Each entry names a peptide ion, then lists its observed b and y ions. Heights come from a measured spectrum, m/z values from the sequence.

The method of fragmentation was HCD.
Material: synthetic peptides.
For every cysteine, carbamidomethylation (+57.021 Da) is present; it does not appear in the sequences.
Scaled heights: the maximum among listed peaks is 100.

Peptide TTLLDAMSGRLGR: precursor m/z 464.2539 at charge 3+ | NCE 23
BEGIN PEAKS
#1 <mz>203.103</mz><i>16</i> [b2]
#2 <mz>316.187</mz><i>3</i> [b3]
#3 <mz>388.713</mz><i>1</i> [y7^2+]
#4 <mz>424.232</mz><i>8</i> [y8^2+]
#5 <mz>481.745</mz><i>29</i> [y9^2+]
#6 <mz>538.287</mz><i>52</i> [y10^2+]
#7 <mz>594.830</mz><i>100</i> [y11^2+]
#8 <mz>645.353</mz><i>11</i> [y12^2+]
END PEAKS

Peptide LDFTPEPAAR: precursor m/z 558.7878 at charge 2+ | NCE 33
BEGIN PEAKS
#1 <mz>175.119</mz><i>5</i> [y1]
#2 <mz>229.118</mz><i>17</i> [b2]
#3 <mz>320.674</mz><i>16</i> [y6^2+]
#4 <mz>371.198</mz><i>3</i> [y7^2+]
#5 <mz>376.187</mz><i>9</i> [b3]
#6 <mz>414.246</mz><i>29</i> [y4]
#7 <mz>444.732</mz><i>3</i> [y8^2+]
#8 <mz>477.234</mz><i>5</i> [b4]
#9 <mz>543.289</mz><i>4</i> [y5]
#10 <mz>640.341</mz><i>100</i> [y6]
#11 <mz>741.389</mz><i>16</i> [y7]
#12 <mz>888.457</mz><i>15</i> [y8]
#13 <mz>1003.484</mz><i>7</i> [y9]
END PEAKS

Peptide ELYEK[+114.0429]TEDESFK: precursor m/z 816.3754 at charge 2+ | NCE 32
BEGIN PEAKS
#1 <mz>147.113</mz><i>21</i> [y1]
#2 <mz>243.134</mz><i>47</i> [b2]
#3 <mz>294.181</mz><i>22</i> [y2]
#4 <mz>381.213</mz><i>31</i> [y3]
#5 <mz>406.197</mz><i>10</i> [b3]
#6 <mz>510.256</mz><i>31</i> [y4]
#7 <mz>535.240</mz><i>19</i> [b4]
#8 <mz>549.259</mz><i>19</i> [y8^2+]
#9 <mz>613.780</mz><i>7</i> [y9^2+]
#10 <mz>625.283</mz><i>29</i> [y5]
#11 <mz>695.312</mz><i>26</i> [y10^2+]
#12 <mz>751.854</mz><i>3</i> [y11^2+]
#13 <mz>754.325</mz><i>33</i> [y6]
#14 <mz>777.378</mz><i>3</i> [b5]
#15 <mz>855.373</mz><i>100</i> [y7]
#16 <mz>1097.511</mz><i>50</i> [y8]
#17 <mz>1122.495</mz><i>1</i> [b8]
#18 <mz>1226.554</mz><i>35</i> [y9]
#19 <mz>1389.617</mz><i>21</i> [y10]
END PEAKS

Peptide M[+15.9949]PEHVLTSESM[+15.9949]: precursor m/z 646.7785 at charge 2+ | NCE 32
BEGIN PEAKS
#1 <mz>166.053</mz><i>83</i> [y1]
#2 <mz>245.095</mz><i>4</i> [b2]
#3 <mz>253.085</mz><i>100</i> [y2]
#4 <mz>362.178</mz><i>2</i> [b6^2+]
#5 <mz>374.138</mz><i>5</i> [b3]
#6 <mz>382.128</mz><i>3</i> [y3]
#7 <mz>412.702</mz><i>2</i> [b7^2+]
#8 <mz>469.160</mz><i>6</i> [y4]
#9 <mz>511.197</mz><i>18</i> [b4]
#10 <mz>520.740</mz><i>1</i> [b9^2+]
#11 <mz>564.255</mz><i>3</i> [b10^2+]
#12 <mz>570.208</mz><i>4</i> [y5]
#13 <mz>610.265</mz><i>33</i> [b5]
#14 <mz>683.292</mz><i>1</i> [y6]
#15 <mz>723.349</mz><i>27</i> [b6]
#16 <mz>824.397</mz><i>12</i> [b7]
#17 <mz>911.429</mz><i>6</i> [b8]
#18 <mz>1040.472</mz><i>14</i> [b9]
#19 <mz>1127.504</mz><i>6</i> [b10]
END PEAKS